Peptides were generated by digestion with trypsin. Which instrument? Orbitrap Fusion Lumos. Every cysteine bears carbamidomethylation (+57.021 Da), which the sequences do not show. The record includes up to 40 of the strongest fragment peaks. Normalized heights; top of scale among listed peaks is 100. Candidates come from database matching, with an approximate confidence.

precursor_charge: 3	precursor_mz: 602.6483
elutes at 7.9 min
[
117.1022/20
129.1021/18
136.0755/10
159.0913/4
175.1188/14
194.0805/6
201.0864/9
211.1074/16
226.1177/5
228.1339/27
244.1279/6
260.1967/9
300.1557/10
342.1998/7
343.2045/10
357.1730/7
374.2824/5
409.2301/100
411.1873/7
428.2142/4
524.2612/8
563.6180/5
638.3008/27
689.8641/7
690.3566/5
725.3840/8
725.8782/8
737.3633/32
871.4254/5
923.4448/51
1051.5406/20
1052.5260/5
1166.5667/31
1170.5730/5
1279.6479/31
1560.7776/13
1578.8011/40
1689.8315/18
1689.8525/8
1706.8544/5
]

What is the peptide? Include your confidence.
VQEAVLDKWVNDPHR
Est. probability: 0.99

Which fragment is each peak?
Imm-W = 159.0913, y1 = 175.1188, int(EA) = 201.0864, b2-NH3 = 211.1074, b2 = 228.1339, int(DK) = 244.1279, int(EAV) = 300.1557, b3 = 357.1730, y3 = 409.2301, b4-NH3 = 411.1873, b4 = 428.2142, y4 = 524.2612, y5 = 638.3008, y11++ = 689.8641, b12-H2O++ = 690.3566, y12++ = 725.3840, y6 = 737.3633, y7 = 923.4448, y8 = 1051.5406, y9 = 1166.5667, y10 = 1279.6479, y13-H2O = 1560.7776, y13 = 1578.8011, y14-NH3 = 1689.8315, y14 = 1706.8544